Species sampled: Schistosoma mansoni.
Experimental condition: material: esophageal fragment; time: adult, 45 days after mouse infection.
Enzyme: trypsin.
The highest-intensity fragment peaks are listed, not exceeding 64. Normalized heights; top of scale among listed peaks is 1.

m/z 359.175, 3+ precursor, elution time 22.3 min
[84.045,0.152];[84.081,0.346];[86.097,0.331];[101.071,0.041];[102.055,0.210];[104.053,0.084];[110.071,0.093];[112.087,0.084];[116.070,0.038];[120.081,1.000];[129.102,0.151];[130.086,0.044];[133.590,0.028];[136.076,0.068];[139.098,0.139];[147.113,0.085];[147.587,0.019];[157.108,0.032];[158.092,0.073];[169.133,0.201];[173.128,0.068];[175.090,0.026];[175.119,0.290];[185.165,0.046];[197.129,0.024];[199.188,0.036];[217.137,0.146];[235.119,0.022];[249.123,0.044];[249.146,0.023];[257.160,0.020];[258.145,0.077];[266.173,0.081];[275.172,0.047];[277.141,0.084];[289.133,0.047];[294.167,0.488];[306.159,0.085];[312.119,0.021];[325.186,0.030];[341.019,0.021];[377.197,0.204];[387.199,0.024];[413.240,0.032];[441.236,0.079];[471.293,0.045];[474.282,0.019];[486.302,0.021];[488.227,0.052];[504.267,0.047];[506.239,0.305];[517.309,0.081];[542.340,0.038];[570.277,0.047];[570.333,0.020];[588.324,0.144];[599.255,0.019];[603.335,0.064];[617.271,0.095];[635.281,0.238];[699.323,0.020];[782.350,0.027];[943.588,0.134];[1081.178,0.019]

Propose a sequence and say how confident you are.
#1 RHFEEAMR (high, 99%)

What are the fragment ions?
Imm-E-H2O 84.05
Imm-E 102.06
Imm-M 104.05
Imm-H 110.07
Imm-R-NH3 112.09
Imm-F 120.08
b2^2 147.59
y1-H2O 157.11
y1-NH3 158.09
y1 175.12
a2 266.17
b2-NH3 277.14
y2-NH3 289.13
b2 294.17
y2 306.16
y3 377.20
a3 413.24
b3 441.24
y4-H2O 488.23
y4 506.24
b4 570.28
y5-H2O 617.27
y5 635.28
b5 699.32
y6 782.35

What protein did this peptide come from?
vesicle-fusing ATPase (G4M0P7), residues 730 to 737.

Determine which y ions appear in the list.
y1, y2, y3, y4, y5 and y6.

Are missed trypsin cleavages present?
n = 1; after R1.